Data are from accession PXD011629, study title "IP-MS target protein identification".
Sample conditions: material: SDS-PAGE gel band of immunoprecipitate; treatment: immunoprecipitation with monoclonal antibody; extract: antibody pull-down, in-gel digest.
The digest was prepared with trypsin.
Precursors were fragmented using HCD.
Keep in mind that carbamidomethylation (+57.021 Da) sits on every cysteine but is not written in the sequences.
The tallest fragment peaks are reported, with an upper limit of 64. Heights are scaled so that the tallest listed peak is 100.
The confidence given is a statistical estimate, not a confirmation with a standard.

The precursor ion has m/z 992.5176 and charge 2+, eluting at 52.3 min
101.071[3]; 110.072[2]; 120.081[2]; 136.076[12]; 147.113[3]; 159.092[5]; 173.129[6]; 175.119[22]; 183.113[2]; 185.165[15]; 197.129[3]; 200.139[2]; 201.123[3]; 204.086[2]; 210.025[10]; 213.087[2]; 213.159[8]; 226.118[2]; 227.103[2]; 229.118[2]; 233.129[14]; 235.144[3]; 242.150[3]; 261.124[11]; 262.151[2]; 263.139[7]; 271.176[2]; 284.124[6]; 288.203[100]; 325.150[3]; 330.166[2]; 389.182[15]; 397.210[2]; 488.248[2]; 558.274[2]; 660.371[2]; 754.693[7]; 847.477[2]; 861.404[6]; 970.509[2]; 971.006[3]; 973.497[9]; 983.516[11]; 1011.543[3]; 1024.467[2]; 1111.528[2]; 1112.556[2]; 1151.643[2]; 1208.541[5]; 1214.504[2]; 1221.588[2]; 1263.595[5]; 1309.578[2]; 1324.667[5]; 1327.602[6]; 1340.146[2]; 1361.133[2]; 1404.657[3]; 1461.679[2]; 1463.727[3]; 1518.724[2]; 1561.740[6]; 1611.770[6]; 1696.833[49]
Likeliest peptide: YVLQGFFRPSETVGDLR
Estimated confidence: probable
Modified residues: none
Elemental formula: C91H138N24O26
Intensity explained: 62%
Bond coverage: 5 of 16
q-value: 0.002
Source protein: Tether containing UBX domain for GLUT4 (ASPSCR1, Q9BZE9)
Position in protein: 401-417
Taxon: Homo sapiens
Neutral mass: 1983.021 Da
Peak identities: {"y2": 288.203, "b15": 1696.833, "y1": 175.119, "VL-28 internal": 185.165, "imm(Y)": 136.076, "precursor-18^2": 983.516, "y9": 973.497, "VL internal": 213.159, "b2": 263.139, "TV-28 internal": 173.129, "b11": 1324.667, "TV internal": 201.123, "a2": 235.144, "y13-17": 1463.727, "imm(Q)": 101.071, "LQ internal": 242.150, "b8": 1011.543, "y6": 660.371, "y2-17": 271.176, "imm(F)": 120.081, "ETV internal": 330.166, "DL internal": 229.118, "TV-18 internal": 183.113}